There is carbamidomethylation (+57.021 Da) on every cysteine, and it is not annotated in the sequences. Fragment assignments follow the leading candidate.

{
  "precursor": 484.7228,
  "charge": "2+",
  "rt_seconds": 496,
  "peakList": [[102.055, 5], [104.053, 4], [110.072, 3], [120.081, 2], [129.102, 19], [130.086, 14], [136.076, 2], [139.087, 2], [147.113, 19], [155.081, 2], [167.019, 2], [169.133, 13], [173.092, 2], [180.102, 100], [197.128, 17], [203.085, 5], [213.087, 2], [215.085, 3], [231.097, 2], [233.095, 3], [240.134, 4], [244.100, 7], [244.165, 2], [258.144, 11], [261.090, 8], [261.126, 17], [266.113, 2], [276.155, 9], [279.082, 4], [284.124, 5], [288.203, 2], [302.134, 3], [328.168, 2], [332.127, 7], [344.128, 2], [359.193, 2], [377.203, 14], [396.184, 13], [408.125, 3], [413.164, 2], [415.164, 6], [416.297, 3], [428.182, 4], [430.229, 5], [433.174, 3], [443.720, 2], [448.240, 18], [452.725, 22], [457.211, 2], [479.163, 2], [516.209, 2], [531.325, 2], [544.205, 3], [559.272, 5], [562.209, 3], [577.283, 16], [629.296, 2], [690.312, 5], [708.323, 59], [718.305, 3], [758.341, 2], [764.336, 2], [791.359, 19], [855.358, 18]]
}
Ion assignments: 147.11 y1; 276.16 y2; 377.20 y3; 448.24 y4; 577.28 y5; 708.32 y6; 855.36 y7; 428.18 y7++; 261.13 b2; 129.10 y1-H2O; 130.09 y1-NH3; 258.14 y2-H2O; 359.19 y3-H2O; 430.23 y4-H2O; 559.27 y5-H2O; 690.31 y6-H2O; 791.36 y7-CH4SO; 396.18 y7-CH4SO++; 197.13 b2-CH4SO; 328.17 b3-CH4SO; 457.21 b4-CH4SO; 629.30 b6-CH4SO; 758.34 b7-CH4SO; 452.73 prec-CH4SO++; 155.08 internal AT-H2O; 173.09 internal AT; 213.09 internal TE-H2O; 231.10 internal TE; 233.10 internal ME-CO; 261.09 internal ME; 279.08 internal M(ox)M; 284.12 internal EAT-H2O; 302.13 internal EAT; 332.13 internal MEA; 408.13 internal M(ox)ME; 433.17 internal MEAT; 479.16 internal M(ox)MEA; 102.06 imm E; 104.05 imm M
Rank 1: LM(ox)MEATEK [90%]
Calculated mass: 967.4355 Da | Matched intensity: 67% | Backbone bonds with an ion: 7 of 7 | Source protein: Dimethylaniline monooxygenase [N-oxide-forming] 4 (FMO4, P31512) | Precursor neutral mass: 967.431 Da | Stretches of unproven order: none

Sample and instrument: Species of origin: Homo sapiens. Experimental condition: method: Q Exactive, LC-MS/MS. Peptides were produced with trypsin as the protease. Fragmentation used: HCD.